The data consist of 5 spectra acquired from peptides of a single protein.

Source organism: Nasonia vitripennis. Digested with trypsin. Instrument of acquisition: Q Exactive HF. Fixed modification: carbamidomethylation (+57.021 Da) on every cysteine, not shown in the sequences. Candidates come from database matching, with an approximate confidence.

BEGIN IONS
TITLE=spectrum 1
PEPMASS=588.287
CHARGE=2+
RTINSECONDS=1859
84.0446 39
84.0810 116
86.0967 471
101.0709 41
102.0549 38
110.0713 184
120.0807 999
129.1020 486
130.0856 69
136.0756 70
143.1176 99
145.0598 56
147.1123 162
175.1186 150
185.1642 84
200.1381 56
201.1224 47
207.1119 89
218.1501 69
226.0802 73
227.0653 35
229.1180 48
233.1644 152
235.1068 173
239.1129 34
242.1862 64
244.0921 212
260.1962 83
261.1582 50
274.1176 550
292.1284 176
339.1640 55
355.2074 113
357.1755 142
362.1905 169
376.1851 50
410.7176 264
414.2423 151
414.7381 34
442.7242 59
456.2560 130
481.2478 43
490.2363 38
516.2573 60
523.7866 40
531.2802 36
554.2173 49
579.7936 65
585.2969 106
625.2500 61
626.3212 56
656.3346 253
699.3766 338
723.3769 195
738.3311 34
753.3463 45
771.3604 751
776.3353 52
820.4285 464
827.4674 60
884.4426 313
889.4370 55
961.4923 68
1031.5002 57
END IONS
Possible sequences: {"GSFLDAETHAK": 0.99}
Assignments: E-H2O immonium at 84.0446; K-NH3 immonium at 84.0810; L/I immonium at 86.0967; E immonium at 102.0549; H immonium at 110.0713; F immonium at 120.0807; y1-H2O+ at 129.1020; y1-NH3+ at 130.0856; b2+ at 145.0598; y1+ at 147.1123; y2-H2O+ at 200.1381; y2-NH3+ at 201.1224; internal-SF-CO at 207.1119; y2+ at 218.1501; internal-LD at 229.1180; internal-FL-CO at 233.1644; internal-SF at 235.1068; internal-TH at 239.1129; internal-FL at 261.1582; b3-H2O+ at 274.1176; b3+ at 292.1284; y3+ at 355.2074; internal-FLD at 376.1851; y8++ at 442.7242; y4+ at 456.2560; y9++ at 516.2573; y5+ at 585.2969; y6+ at 656.3346; y7-H2O+ at 753.3463; y7+ at 771.3604; y8+ at 884.4426
Likely also present: QDLPPPDAAPR [z=2] - y1+ at 175.1186; b2+ at 244.0921; b3+ at 357.1755; y4+ at 414.2423; y6+ at 626.3212; y7+ at 723.3769; y8+ at 820.4285

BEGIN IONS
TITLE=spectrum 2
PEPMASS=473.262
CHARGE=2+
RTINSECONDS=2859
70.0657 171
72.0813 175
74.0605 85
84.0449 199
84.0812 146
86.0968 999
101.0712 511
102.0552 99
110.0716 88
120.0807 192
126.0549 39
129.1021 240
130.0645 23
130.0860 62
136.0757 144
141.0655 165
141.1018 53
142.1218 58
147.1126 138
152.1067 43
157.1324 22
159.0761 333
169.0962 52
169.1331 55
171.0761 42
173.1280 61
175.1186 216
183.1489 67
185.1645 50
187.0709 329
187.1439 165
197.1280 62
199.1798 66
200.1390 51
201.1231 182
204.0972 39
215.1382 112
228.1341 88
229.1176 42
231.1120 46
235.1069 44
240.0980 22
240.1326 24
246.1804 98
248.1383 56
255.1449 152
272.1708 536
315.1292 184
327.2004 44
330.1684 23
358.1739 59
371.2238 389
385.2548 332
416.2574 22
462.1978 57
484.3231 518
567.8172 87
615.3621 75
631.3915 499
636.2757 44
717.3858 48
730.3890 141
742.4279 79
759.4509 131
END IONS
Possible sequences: {"GEQFVIPR": 0.99}
Assignments: P immonium at 70.0657; V immonium at 72.0813; E-H2O immonium at 84.0449; L/I immonium at 86.0968; Q immonium at 101.0712; E immonium at 102.0552; F immonium at 120.0807; a2+ at 159.0761; y1+ at 175.1186; b2+ at 187.0709; y2-NH3+ at 255.1449; y2+ at 272.1708; b3+ at 315.1292; y3+ at 385.2548; b4+ at 462.1978; y4+ at 484.3231; y5+ at 631.3915; y6-NH3+ at 742.4279; y6+ at 759.4509

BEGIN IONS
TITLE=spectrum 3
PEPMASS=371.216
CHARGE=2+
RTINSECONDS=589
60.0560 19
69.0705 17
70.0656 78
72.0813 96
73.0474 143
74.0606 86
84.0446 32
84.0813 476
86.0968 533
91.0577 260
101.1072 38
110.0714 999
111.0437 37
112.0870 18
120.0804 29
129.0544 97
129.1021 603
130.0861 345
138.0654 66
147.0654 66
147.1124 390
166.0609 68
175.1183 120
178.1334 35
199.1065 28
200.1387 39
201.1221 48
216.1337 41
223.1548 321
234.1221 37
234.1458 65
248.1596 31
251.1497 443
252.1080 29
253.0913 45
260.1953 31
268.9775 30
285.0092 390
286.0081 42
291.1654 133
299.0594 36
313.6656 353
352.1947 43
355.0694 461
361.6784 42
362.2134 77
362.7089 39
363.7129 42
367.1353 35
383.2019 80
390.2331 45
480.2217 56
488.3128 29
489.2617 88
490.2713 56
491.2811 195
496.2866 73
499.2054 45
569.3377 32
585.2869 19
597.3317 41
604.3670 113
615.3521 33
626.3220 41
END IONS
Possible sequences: {"HLTVGSK": 0.99}
Assignments: V immonium at 72.0813; T immonium at 74.0606; K-NH3 immonium at 84.0813; L/I immonium at 86.0968; K immonium at 101.1072; H immonium at 110.0714; y1-H2O+ at 129.1021; y1-NH3+ at 130.0861; y1+ at 147.1124; internal-TV at 201.1221; y2-H2O+ at 216.1337; a2+ at 223.1548; y2+ at 234.1458; b2+ at 251.1497; y3+ at 291.1654; b3+ at 352.1947; prec-H2O++ at 362.2134; y4+ at 390.2331; b5-H2O+ at 490.2713; y5+ at 491.2811; y6+ at 604.3670

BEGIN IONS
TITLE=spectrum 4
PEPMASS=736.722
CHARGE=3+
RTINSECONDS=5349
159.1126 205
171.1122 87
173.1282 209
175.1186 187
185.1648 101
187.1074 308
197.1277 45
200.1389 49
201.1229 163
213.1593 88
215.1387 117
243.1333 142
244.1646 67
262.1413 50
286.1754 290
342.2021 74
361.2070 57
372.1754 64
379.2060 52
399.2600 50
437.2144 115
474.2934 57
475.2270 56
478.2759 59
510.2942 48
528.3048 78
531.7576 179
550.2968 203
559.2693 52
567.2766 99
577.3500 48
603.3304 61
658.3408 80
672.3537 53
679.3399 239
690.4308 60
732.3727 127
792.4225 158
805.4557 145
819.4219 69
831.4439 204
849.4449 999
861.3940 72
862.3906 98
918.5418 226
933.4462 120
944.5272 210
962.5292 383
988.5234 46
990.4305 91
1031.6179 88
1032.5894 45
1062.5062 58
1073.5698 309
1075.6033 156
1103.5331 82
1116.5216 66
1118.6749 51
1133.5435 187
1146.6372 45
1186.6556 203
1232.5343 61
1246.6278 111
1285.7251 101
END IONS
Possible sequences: {"TVDKDLFNEALLGLEIFDR": 0.99}
Assignments: internal-LG at 171.1122; a2+ at 173.1282; y1+ at 175.1186; b2+ at 201.1229; internal-LE-CO at 215.1387; internal-LE at 243.1333; y3+ at 437.2144; b9++ at 531.7576; y4+ at 550.2968; b5+ at 559.2693; b10++ at 567.2766; b6+ at 672.3537; y5+ at 679.3399; y6+ at 792.4225; b7+ at 819.4219; y7+ at 849.4449; y8+ at 962.5292; b9+ at 1062.5062; y9+ at 1075.6033; b10-NH3+ at 1116.5216; b10+ at 1133.5435; b11+ at 1246.6278

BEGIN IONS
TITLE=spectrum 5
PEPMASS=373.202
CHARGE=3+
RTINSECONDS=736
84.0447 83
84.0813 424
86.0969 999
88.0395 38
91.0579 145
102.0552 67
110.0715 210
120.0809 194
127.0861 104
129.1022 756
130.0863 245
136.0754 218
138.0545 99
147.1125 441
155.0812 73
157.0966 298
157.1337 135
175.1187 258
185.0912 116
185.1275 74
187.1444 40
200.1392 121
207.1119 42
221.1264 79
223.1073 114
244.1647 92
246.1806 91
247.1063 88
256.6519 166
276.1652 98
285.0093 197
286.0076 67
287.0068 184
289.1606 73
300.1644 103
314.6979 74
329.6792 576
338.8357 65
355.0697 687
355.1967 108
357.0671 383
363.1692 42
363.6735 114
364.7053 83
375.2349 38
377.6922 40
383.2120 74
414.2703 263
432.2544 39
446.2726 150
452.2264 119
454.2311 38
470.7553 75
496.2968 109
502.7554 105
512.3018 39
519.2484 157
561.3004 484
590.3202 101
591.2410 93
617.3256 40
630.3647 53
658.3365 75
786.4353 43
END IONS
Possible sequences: {"LAM[Oxidation]KEDPAVK": 0.99}
Assignments: E-H2O immonium at 84.0447; K-NH3 immonium at 84.0813; L/I immonium at 86.0969; D immonium at 88.0395; E immonium at 102.0552; y1-H2O+ at 129.1022; y1-NH3+ at 130.0863; y1+ at 147.1125; a2+ at 157.1337; b2+ at 185.1275; y2+ at 246.1806; y4+ at 414.2703; y9-CH4SO++ at 470.7553; y9++ at 502.7554; y6+ at 658.3365; y7+ at 786.4353

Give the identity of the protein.
Uncharacterized protein (A0A7M7HIQ2).

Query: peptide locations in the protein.
HLTVGSK (6-12), TVDKDLFNEALLGLEIFDR (132-150), GEQFVIPR (187-194), LAMKEDPAVK (205-214), GSFLDAETHAK (215-225).

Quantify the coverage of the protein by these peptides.
The coverage comes to 55 of 241 residues, or 23%.